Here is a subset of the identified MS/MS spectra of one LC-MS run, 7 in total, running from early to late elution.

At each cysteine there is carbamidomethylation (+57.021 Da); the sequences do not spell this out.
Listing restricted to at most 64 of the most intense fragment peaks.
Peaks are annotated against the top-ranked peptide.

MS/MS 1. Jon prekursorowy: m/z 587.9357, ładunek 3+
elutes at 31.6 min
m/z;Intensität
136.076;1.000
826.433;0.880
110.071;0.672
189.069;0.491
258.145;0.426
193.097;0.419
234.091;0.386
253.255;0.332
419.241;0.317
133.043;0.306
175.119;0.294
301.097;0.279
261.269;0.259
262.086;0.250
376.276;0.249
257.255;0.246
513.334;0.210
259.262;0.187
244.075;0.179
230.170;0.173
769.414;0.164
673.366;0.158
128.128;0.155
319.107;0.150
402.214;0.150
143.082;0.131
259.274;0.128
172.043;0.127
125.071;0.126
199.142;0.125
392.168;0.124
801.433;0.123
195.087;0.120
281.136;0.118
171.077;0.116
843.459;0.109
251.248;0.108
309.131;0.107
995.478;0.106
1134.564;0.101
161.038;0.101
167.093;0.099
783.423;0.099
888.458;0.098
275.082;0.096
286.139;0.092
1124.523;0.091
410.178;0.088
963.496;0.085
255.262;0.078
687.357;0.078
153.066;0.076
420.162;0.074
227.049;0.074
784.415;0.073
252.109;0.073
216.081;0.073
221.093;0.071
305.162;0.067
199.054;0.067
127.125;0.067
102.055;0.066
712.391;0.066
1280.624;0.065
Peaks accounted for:
ion	m/z
y1 +R	175.119
y3 +PF	419.241
y8	843.459
y13	1280.624
b2 +CT	262.086
b3 +G	319.107
y2-17	305.162
y3-17	402.214
y6-17	712.391
y7-17	769.414
y8-17	826.433
y9-17	963.496
y12-17	1134.564
b2-18	244.075
b3-18	301.097
a1	133.043
a2	234.091
int(GH-28)	167.093
int(GY-28)	193.097
int(GH)	195.087
int(GY)	221.093
int(GGH)	252.109
int(GGGH)	309.131
immonium E	102.055
immonium H	110.071
immonium Y	136.076
Plausible peptides: {"CTGYEGGGHGGGPRPFR": "very likely, 90%"}
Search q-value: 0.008

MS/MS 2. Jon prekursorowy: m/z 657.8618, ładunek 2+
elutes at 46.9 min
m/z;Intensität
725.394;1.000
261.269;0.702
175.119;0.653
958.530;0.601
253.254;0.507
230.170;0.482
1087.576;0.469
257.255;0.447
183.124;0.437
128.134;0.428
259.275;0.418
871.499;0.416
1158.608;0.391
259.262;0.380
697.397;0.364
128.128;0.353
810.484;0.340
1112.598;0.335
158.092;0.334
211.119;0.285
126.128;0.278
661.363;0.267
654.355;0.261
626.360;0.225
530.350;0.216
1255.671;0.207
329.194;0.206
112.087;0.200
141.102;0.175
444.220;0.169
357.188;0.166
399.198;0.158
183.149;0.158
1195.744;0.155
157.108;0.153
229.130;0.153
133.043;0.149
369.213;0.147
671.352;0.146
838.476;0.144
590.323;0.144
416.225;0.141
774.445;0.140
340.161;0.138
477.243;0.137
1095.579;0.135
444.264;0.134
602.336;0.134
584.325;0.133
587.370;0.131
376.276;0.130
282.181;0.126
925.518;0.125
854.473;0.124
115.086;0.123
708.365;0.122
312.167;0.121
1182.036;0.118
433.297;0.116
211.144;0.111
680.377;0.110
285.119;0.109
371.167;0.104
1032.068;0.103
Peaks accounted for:
ion	m/z
y1 +R	175.119
y5	477.243
y6 +L	590.323
y7 +A	661.363
y8 +L	774.445
y9 +P	871.499
y10 +S	958.530
y11 +E	1087.576
y12 +A	1158.608
b3 +RAE	357.188
b4 +S	444.220
b6 +PL	654.355
b7 +A	725.394
b8 +L	838.476
b9 +S	925.518
y1-18	157.108
y1-17	158.092
y2-17	229.130
y9-17	854.473
b2-17	211.119
b3-17	340.161
b7-17	708.365
a3	329.194
a4	416.225
a6	626.360
a7	697.397
a8	810.484
int(PL-28)	183.149
int(PL)	211.144
int(PLA)	282.181
int(SPLA)	369.213
immonium R-17	112.087
Plausible peptides: {"RAESPLALSGSAR": "near certain, 99%"}
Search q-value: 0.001

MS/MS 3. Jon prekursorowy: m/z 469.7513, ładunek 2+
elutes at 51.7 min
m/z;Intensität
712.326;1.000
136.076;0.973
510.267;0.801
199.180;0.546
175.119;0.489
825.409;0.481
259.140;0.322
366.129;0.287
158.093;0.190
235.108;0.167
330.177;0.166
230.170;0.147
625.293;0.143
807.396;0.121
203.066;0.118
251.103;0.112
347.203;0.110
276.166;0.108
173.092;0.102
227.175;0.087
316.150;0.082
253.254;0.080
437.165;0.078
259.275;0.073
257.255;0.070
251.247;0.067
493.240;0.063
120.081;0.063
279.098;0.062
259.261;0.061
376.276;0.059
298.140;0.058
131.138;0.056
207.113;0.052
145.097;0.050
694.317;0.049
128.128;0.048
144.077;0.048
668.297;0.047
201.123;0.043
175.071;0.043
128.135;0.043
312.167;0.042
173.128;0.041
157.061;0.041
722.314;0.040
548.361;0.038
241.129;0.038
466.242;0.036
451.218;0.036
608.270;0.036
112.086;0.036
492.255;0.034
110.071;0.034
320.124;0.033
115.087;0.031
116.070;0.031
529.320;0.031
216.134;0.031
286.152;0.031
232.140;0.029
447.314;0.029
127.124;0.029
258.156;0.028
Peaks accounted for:
ion	m/z
y1 +R	175.119
y2 +T	276.166
y3 +A	347.203
y4 +Y	510.267
y5 +D	625.293
y6 +S	712.326
y7 +L	825.409
b2 +IL	227.175
y1-17	158.093
y2-18	258.156
y2-17	259.140
y3-17	330.177
y4-18	492.255
y4-17	493.240
y5-17	608.270
y6-18	694.317
y7-18	807.396
a2	199.180
int(AT-28)	145.097
int(AT)	173.092
int(LS-28)	173.128
int(SD-28)	175.071
int(LS)	201.123
int(SD)	203.066
int(YA-28)	207.113
int(YA)	235.108
int(DY-28)	251.103
int(DY)	279.098
int(LSD-18)	298.140
int(LSD)	316.150
int(SDY)	366.129
int(SDYA)	437.165
immonium R-17	112.086
immonium Y	136.076
Plausible peptides: {"ILSDYATR": "near certain, 99%"}
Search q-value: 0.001

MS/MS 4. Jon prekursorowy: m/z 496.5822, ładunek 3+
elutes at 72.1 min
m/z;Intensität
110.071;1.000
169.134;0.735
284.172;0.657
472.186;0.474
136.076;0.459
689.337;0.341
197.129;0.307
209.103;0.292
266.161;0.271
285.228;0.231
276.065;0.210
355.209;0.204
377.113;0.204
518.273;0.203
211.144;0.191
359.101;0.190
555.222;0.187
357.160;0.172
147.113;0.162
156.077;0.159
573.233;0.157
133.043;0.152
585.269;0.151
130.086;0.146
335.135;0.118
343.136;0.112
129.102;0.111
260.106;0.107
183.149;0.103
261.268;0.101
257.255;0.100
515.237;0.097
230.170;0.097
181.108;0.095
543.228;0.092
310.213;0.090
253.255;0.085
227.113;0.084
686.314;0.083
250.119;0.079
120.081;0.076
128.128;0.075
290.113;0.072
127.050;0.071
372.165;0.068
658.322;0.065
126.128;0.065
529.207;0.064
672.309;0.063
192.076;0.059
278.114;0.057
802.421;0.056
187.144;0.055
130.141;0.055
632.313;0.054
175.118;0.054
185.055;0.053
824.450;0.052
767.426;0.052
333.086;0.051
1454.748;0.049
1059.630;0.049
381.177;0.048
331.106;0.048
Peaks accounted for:
ion	m/z
y1 +K	147.113
y2 +H	284.172
y3 +A	355.209
y4 +Y	518.273
y5 +N	632.313
y6 +G	689.337
y7 +L	802.421
b2 +IP	211.144
b3 +V	310.213
b5 +CD	585.269
b6 +T	686.314
y1-18	129.102
y1-17	130.086
y2-18	266.161
y6-17	672.309
a2	183.149
a6	658.322
int(GNY)	335.135
int(PVC)	357.160
int(CDT-18)	359.101
int(YAH)	372.165
int(CDT)	377.113
int(PVCD)	472.186
int(PVCDT)	573.233
immonium H	110.071
immonium C(cam)	133.043
immonium Y	136.076
Plausible peptides: {"IPVCDTLGNYAHK": "near certain, 99%"}
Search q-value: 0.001

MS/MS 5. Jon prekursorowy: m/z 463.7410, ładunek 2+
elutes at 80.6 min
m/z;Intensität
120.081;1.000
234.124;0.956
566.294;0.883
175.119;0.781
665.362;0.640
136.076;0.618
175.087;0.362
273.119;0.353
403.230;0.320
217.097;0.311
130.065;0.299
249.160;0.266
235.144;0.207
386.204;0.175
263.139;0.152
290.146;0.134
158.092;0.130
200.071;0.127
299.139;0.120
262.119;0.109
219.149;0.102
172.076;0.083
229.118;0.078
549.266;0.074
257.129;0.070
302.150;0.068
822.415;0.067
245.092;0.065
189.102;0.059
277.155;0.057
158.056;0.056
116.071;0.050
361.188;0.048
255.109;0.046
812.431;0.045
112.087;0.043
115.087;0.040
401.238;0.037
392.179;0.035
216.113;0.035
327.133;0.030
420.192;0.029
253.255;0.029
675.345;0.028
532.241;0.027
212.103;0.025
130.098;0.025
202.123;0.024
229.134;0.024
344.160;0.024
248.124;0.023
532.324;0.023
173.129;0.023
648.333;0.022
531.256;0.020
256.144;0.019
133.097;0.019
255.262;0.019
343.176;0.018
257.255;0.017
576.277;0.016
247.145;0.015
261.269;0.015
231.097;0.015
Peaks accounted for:
ion	m/z
y1 +R	175.119
y2 +D	290.146
y3 +L	403.230
y4 +Y	566.294
y5 +V	665.362
y6 +F	812.431
b2 +NF	262.119
b3 +V	361.188
y1-17	158.092
y2-17	273.119
y3-17	386.204
y4-17	549.266
y5-17	648.333
b2-17	245.092
b3-18	343.176
b3-17	344.160
a2	234.124
int(FV-28)	219.149
int(LD)	229.118
int(VY-28)	235.144
int(FV)	247.145
int(YL-28)	249.160
int(VY)	263.139
int(YL)	277.155
int(YLD)	392.179
immonium R-17	112.087
immonium F	120.081
immonium Y	136.076
Plausible peptides: {"NFVYLDR": "near certain, 99%"}
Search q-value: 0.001

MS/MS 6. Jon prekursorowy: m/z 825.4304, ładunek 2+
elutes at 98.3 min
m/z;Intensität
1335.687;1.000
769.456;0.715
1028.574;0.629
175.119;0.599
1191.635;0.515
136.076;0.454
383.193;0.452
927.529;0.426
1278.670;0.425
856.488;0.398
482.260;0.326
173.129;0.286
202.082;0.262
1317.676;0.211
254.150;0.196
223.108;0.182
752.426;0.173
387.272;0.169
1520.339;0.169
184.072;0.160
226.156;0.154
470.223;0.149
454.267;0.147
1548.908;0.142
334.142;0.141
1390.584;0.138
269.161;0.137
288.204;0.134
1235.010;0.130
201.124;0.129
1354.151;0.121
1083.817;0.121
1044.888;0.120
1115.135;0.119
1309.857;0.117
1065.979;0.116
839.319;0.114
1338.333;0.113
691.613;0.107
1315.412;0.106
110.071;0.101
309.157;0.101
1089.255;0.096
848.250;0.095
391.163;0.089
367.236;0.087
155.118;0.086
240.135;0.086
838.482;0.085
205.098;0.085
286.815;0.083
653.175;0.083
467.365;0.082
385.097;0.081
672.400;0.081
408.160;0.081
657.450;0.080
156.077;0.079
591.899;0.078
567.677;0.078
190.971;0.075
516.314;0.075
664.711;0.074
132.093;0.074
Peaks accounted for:
ion	m/z
y1 +R	175.119
y2 +I	288.204
y3 +V	387.272
y4 +E	516.314
y6 +GV	672.400
y7 +P	769.456
y8 +S	856.488
y9 +A	927.529
y10 +T	1028.574
y11 +Y	1191.635
y12 +S	1278.670
y13 +G	1335.687
b3 +GGS	202.082
y7-17	752.426
y8-18	838.482
y13-18	1317.676
b3-18	184.072
int(SI-28)	173.129
int(SI)	201.124
int(PGV)	254.150
int(PGVE)	383.193
int(PGVEV)	482.260
immonium Y	136.076
Plausible peptides: {"GGSIGSYTASPGVEVIR": "near certain, 99%"}
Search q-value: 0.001

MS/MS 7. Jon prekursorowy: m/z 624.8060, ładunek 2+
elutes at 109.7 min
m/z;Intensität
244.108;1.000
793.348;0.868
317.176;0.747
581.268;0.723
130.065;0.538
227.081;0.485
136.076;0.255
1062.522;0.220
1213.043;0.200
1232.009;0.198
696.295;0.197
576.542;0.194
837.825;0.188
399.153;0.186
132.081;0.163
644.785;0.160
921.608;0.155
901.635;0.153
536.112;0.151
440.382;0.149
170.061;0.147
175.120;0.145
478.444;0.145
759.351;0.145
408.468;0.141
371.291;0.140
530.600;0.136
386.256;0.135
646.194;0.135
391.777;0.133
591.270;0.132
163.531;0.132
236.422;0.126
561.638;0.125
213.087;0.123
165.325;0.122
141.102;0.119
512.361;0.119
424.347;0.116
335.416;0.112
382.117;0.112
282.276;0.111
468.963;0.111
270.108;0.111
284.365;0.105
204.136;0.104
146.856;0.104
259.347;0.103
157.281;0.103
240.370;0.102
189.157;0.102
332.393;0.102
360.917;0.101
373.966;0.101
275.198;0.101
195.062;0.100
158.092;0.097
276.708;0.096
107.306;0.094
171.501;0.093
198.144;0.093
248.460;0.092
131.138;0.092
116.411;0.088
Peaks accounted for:
ion	m/z
y1 +R	175.120
y5	581.268
y6 +D	696.295
y7 +P	793.348
y10 +GVL	1062.522
b2 +WG	244.108
y1-17	158.092
int(PDG)	270.108
int(PDGE)	399.153
immonium Y	136.076
Plausible peptides: {"WGVLPDGEYGR": "near certain, 99%"}
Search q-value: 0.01

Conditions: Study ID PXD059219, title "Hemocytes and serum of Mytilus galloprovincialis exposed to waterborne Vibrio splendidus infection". Sample organism: Mytilus galloprovincialis. Hemolymph pools centrifuged into hemocytes and serum; urea/thiourea/CHAPS lysis, acetone precipitation, TCEP/IAA, trypsin digestion; TMT-10plex labelling (5 control, 5 infected), high-pH reversed-phase fractionation into 8 fractions; nanoLC-MS/MS on LTQ-Orbitrap Elite. Cleaved with trypsin. These spectra were measured on LTQ Orbitrap Elite.